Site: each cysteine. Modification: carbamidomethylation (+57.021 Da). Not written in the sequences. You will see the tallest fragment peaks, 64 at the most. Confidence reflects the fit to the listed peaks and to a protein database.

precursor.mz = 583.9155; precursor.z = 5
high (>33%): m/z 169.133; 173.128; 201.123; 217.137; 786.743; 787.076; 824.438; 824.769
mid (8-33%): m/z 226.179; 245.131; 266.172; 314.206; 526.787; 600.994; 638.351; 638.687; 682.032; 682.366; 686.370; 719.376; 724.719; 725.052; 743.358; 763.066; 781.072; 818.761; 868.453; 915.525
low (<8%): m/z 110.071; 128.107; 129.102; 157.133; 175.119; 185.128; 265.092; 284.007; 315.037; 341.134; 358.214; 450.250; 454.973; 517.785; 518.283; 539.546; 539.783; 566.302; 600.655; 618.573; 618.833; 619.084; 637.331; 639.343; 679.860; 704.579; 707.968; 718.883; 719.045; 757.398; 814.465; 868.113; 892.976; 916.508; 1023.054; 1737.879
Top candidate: TVLMLADQMISRIEYVHTKNFLHR (low) / TVLMLADQMISRIEYVHTKNFIHR (low)
Measured neutral mass: 2914.541 Da
Peak labels (best match):
y1: 175.119
y5: 686.370
y6: 814.465
y7: 915.525
y8(2+): 526.787
y14(3+): 600.655
y15(3+): 638.351
y16(3+): 682.032
y17(3+): 724.719
y18(3+): 763.066
y19(3+): 786.743
y20(3+): 824.438
y21(3+): 868.113
b2: 201.123
b3: 314.206
y8-H2O(2+): 517.785
y8-NH3(2+): 518.283
a2: 173.128
int LA-CO: 157.133
int LA: 185.128
int LM-CO: 217.137
int LM: 245.131
int LML: 358.214
immonium H: 110.071
y15(3+) M+1: 638.687
y16(3+) M+1: 682.366
y17(3+) M+1: 725.052
y19(3+) M+1: 787.076
y20(3+) M+1: 824.769

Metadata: The sample is from Homo sapiens. enzyme=trypsin. Peptides were fragmented with HCD.